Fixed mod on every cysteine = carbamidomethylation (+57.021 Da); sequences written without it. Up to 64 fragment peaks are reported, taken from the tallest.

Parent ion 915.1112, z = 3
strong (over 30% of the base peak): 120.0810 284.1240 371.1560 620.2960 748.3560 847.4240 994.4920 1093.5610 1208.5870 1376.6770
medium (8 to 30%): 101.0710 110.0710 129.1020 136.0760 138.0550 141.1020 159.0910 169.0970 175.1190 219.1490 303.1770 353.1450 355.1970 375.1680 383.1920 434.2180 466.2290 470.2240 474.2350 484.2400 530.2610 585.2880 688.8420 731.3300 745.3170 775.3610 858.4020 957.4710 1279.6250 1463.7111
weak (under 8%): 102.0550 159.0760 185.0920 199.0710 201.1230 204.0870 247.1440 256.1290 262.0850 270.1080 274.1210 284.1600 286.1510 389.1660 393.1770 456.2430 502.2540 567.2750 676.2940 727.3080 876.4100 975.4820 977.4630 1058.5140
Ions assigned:
m/z 175.1190: y1
m/z 303.1770: y2
m/z 434.2180: y3
m/z 620.2960: y4
m/z 748.3560: y5
m/z 847.4240: y6
m/z 994.4920: y7
m/z 1093.5610: y8
m/z 1208.5870: y9
m/z 1279.6250: y10
m/z 1376.6770: y11
m/z 688.8420: y11++
m/z 1463.7111: y12
m/z 389.1660: b4
m/z 502.2540: b5
m/z 876.4100: b8
m/z 975.4820: b9
m/z 286.1510: y2-NH3
m/z 731.3300: y5-NH3
m/z 977.4630: y7-NH3
m/z 199.0710: b2-H2O
m/z 270.1080: b3-H2O
m/z 371.1560: b4-H2O
m/z 484.2400: b5-H2O
m/z 585.2880: b6-H2O
m/z 745.3170: b7-H2O
m/z 858.4020: b8-H2O
m/z 957.4710: b9-H2O
m/z 1058.5140: b10-H2O
m/z 102.0550: a1
m/z 141.1020: internal-PA-CO
m/z 159.0760: internal-SA
m/z 169.0970: internal-PA
m/z 185.0920: internal-SP
m/z 201.1230: internal-VT
m/z 219.1490: internal-VF-CO
m/z 247.1440: internal-VF
m/z 256.1290: internal-SPA
m/z 262.0850: internal-TC
m/z 274.1210: internal-CL
m/z 284.1240: internal-PAD
m/z 375.1680: internal-ITC
m/z 383.1920: internal-PADV
m/z 393.1770: internal-TGFS
m/z 474.2350: internal-TCLV
m/z 530.2610: internal-PADVF
m/z 101.0710: Q immonium
m/z 120.0810: F immonium
m/z 159.0910: W immonium
Top candidate: ESATITCLVTGFSPADVFVQWMQR
Estimated probability: 0.99
Other candidates: -
Modified residues: only the fixed ones | Monoisotopic mass: 2742.3146 Da | Error: -1.0 ppm | Cleavages seen: 16 of 23 | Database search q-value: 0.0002 | Residues the ladder does not order: E1-T4, T6-L8, T10-F12

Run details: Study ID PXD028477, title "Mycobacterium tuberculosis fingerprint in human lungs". Species in the dataset: Homo sapiens and Mycobacterium tuberculosis H37Rv. Sample details: material: exhaled breath condensate; extract: total protein, trypsin digest. Enzymatic digestion was performed using trypsin. Measured on Q Exactive HF-X.